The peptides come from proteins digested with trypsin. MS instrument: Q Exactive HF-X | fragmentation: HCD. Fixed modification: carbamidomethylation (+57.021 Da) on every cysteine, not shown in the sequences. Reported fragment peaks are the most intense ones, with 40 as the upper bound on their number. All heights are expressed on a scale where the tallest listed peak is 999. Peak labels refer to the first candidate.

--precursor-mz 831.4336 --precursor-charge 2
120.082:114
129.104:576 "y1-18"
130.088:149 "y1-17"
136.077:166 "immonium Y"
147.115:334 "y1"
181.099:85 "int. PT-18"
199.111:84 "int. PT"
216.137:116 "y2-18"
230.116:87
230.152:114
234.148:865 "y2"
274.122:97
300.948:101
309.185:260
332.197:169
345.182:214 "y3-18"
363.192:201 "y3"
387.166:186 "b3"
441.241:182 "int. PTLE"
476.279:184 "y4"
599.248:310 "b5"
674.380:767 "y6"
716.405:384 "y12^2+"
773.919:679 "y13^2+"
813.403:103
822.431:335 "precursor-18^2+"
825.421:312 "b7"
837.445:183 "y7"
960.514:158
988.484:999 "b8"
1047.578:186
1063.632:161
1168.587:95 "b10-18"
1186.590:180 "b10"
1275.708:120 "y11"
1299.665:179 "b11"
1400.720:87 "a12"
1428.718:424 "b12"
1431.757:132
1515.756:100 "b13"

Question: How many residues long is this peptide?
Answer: A total of 14 residues.

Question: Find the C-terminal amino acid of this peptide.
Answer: Lysine, K.

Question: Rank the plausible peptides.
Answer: DDRPDLLYPTLESK
Probability correct: 99%

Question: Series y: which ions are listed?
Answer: y1, y2, y3, y4, y6, y7, y11, y12 and y13.

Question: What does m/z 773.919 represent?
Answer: The peak at m/z 773.919 is the ion y13^2+, which here means the last 13 residues (DRPDLLYPTLESK), charge 2+.

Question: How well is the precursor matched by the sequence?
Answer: Computed m/z 831.4227, giving +13.1 ppm error.